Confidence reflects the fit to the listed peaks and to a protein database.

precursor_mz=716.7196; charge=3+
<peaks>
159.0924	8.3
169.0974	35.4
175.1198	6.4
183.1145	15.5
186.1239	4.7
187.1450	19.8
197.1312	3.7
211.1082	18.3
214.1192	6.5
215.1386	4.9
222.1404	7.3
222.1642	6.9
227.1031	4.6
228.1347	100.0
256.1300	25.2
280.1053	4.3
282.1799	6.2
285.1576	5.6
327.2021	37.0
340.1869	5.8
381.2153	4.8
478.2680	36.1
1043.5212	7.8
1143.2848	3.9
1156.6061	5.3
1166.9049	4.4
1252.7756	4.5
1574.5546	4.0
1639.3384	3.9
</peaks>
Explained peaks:
y3 +AYK 381.22
y4 +P 478.27
y9 1043.52
y10 +L 1156.61
b2 +IN 228.13
b3 +V 327.20
b2-NH3 211.11
internal AP 169.10
internal NV-CO 186.12
internal NV 214.12
internal PE 227.10
internal PAS 256.13
internal NVA 285.16
internal PEL 340.19
Proposed sequence: INVAPASPELLDAELHPAYK - highly likely, 90%
Molecular formula: C98H154N24O30
Monoisotopic mass: 2147.1263 Da
Bond coverage: 6 of 19
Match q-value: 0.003
Species: Sordaria macrospora
Observed mass: 2147.137 Da
Order taken from the database: I1-N2, A4-L10, D12-H16, A18-K20

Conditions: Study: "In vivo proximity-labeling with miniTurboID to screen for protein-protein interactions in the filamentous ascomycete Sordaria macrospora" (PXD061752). Source species: Sordaria macrospora. Proximity labeling (BioID) with a smaller miniTurboID biotin ligase was tested in the filamentous fungus Sordaria macrospora, using the STRIPAK interactor SCI1 as bait. Strains expressing SCI1-TurboID, SCI1-miniTurboID (complementing a sci1 deletion) or free TurboID (control) were grown in three biological replicates, and biotinylated proteins were enriched and identified by label-free LC-MS. Sample details: material: mycelium, biotin affinity-enriched proteins; medium: Biomalt maize medium. Enzyme: trypsin. Instrument of acquisition: Q Exactive HF. These are deconvoluted peaks, so an ion of higher charge, the precursor included, can appear at its 1+ m/z.